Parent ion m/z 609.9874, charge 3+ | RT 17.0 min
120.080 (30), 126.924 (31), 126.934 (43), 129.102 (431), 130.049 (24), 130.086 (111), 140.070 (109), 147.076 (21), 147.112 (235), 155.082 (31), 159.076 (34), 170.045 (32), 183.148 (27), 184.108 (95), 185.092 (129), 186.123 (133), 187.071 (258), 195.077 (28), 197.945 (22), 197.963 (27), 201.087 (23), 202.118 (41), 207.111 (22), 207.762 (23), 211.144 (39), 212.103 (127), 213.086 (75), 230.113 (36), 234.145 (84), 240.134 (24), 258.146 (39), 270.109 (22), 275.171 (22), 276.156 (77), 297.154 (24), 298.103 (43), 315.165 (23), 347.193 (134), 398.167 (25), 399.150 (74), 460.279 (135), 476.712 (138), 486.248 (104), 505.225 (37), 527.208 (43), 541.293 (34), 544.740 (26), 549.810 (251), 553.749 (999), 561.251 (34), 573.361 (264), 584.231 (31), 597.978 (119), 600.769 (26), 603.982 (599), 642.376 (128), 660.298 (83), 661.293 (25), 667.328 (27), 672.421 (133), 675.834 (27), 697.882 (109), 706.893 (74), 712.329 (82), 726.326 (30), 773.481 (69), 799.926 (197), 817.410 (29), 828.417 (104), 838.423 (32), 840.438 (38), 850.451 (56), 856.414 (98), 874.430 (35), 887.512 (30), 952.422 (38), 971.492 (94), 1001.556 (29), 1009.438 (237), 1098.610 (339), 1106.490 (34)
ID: QTGEEGKPNNTVLLAEK (very strong)
Mods: none | Calculated mass: 1826.9374 Da | Precursor error: +1.6 ppm | Matched intensity: 58% | Bond coverage: 14 of 16 | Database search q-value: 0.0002 | Observed mass: 1826.940 Da | Residues the ladder does not order: G3-E4, G6-K7
Marked peaks:
| m/z | ion |
|---|---|
| 147.11 | y1 |
| 276.16 | y2 |
| 347.19 | y3 |
| 460.28 | y4 |
| 573.36 | y5 |
| 672.42 | y6 |
| 773.48 | y7 |
| 887.51 | y8 |
| 1001.56 | y9 |
| 1098.61 | y10 |
| 549.81 | y10++ |
| 642.38 | y12++ |
| 706.89 | y13++ |
| 799.93 | y15++ |
| 850.45 | y16++ |
| 230.11 | b2 |
| 129.10 | y1-H2O |
| 130.09 | y1-NH3 |
| 258.15 | y2-H2O |
| 541.29 | y10-NH3++ |
| 697.88 | y13-H2O++ |
| 212.10 | b2-H2O |
| 213.09 | b2-NH3 |
| 270.11 | b3-NH3 |
| 398.17 | b4-H2O |
| 399.15 | b4-NH3 |
| 527.21 | b5-H2O |
| 584.23 | b6-H2O |
| 712.33 | b7-H2O |
| 675.83 | b13-H2O++ |
| 202.12 | a2 |
| 603.98 | p-H2O+++ |
| 159.08 | int(TG) |
| 186.12 | int(GK) |
| 187.07 | int(GE) |
| 201.09 | int(AE) |
| 297.15 | int(EGK-H2O) |
| 315.17 | int(EGK) |
Likely co-fragmented peptide: IPGPEQC[+57.0215]YGAK/2 at m/z 610.29, with b2 211.14, y3 275.17, y6 726.33, y8 952.42, y9 1009.44, y10 1106.49

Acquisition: Protease used: trypsin. Peptides were fragmented with HCD.